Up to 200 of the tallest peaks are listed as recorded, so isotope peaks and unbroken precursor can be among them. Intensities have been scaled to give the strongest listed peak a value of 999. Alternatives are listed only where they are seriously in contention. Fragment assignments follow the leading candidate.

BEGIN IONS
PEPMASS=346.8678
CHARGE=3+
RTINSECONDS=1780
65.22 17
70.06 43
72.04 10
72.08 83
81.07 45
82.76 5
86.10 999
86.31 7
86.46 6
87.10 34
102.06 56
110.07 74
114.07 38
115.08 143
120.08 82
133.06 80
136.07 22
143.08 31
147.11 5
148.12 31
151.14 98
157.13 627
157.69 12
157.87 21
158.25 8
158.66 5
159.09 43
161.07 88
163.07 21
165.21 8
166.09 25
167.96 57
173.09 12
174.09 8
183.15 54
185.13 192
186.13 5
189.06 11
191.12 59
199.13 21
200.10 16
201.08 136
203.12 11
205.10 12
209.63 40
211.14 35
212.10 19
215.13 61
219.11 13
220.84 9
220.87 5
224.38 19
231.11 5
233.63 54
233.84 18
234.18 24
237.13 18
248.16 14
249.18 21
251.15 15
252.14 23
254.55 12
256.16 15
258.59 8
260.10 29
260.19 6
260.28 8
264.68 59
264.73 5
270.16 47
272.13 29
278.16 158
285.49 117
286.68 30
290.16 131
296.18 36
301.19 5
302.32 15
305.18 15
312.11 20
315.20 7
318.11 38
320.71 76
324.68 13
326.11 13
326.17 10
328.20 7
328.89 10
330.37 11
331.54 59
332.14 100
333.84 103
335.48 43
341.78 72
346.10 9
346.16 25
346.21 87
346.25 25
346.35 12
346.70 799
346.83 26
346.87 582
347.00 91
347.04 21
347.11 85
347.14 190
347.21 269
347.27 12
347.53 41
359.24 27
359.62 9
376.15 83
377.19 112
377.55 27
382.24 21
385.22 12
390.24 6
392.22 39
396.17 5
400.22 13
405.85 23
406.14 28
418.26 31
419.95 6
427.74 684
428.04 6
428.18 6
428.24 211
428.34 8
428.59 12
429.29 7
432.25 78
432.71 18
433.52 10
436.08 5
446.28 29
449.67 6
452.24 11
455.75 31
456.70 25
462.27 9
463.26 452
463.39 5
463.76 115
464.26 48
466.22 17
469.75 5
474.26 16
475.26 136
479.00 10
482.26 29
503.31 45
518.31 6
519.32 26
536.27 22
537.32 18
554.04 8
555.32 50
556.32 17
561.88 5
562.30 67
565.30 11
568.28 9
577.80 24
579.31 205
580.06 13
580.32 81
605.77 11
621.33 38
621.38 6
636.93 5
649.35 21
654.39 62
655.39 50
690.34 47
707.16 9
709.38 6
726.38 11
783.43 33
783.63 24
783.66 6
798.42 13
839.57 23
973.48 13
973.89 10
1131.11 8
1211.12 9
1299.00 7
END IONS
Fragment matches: y2 +TK 248.16 | y3 +G 305.18 | y4 +L 418.26 | y4(2+) 209.63 | y5 +H 555.32 | y5(2+) 278.16 | y6 +V 654.39 | y7 +E 783.43 | y7(2+) 392.22 | y8(2+) +A 427.74 | y8(3+) 285.49 | y9(2+) +A 463.26 | b2 +LA 185.13 | b3 +A 256.16 | b6 +EVH 621.33 | y5-H2O 537.32 | a2 157.13 | internal AE 201.08 | internal VH 237.13 | internal HL 251.15 | imm V 72.08 | imm L/I 86.10 | imm H 110.07 | b2 13C 186.13 | y8(2+) 13C 428.24 | y9(2+) 13C 463.76 | y9(2+) 13C2 464.26 | y5 13C 556.32 | y6 13C 655.39
Match: LAAEVHLGTK
Match confidence: 90%
Runners-up: none close
Modifications: none | Error: -5.2 ppm | Specificity: one end was not made by the enzyme | Order not shown by the fragments: T9-K10

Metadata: The sample comes from Morus alba. Sample details: material: suspension culture cells; extract: total protein, phenol extraction, tryptic digest. Protein cleavage by trypsin. Fragmentation by CID; spectra measured on 6550 iFunnel Q-TOF LC/MS.